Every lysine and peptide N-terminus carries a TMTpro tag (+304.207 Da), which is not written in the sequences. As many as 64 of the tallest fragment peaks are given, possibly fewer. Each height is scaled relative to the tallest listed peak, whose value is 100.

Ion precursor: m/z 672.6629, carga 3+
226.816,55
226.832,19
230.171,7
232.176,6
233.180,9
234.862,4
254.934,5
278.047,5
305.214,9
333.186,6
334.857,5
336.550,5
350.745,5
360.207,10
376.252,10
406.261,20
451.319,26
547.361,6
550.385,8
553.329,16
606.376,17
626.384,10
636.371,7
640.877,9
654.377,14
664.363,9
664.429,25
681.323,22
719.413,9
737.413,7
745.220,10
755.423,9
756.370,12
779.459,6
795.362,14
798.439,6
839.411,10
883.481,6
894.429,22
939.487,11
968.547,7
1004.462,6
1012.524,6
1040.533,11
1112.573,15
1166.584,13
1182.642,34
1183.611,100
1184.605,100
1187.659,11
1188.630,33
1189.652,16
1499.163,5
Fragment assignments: 333.186 y3 +SAR, 756.370 y7, 1004.462 y9 +TM[Oxidation], 406.261 b1 +T, 553.329 b2 +F, 654.377 b3 +T, 755.423 b4 +T, 883.481 b5 +Q, 1012.524 b6 +E, 839.411 y8-64, 636.371 b3-18, 737.413 b4-18, 626.384 a3, 305.214 tag ion
Call: TFTTQETM[Oxidation]TNAHSAR (90%)
Chemical formula: C77[13C]7H135N23[15N]2O30S; Calculated monoisotopic mass: 2014.9703 Da; Error: -1.7 ppm; Bonds covered: 8 of 14; Measured neutral mass: 2014.967 Da

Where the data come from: Proteins were subjected to digestion with trypsin. The instrument used was Orbitrap Fusion Lumos.